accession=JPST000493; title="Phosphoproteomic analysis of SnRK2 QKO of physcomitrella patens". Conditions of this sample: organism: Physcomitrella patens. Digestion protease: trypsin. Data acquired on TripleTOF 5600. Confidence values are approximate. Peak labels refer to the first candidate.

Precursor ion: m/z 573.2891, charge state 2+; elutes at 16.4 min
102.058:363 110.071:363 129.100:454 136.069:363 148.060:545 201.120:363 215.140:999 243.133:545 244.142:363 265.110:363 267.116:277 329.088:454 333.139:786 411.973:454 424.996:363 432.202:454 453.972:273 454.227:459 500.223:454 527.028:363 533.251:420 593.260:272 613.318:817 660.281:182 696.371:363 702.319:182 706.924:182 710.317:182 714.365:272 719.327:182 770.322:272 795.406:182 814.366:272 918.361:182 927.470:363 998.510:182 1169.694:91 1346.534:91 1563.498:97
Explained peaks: 148.060 y1 +E; 333.139 y3 +NA; 432.202 y4 +V; 533.251 y5 +T; 243.133 b2 +LE; 500.223 b5 +AGE; 613.318 b6 +I; 714.365 b7 +T; 927.470 b9 +VN; 998.510 b10 +A; 795.406 b8-18; 215.140 a2
Top candidate: LEAGEITVNAE
How sure: 99%
Chemical formula: C48H80N12O20
Explained intensity: 43%
Order not fixed by the main ion series: L1-E2, A3-E5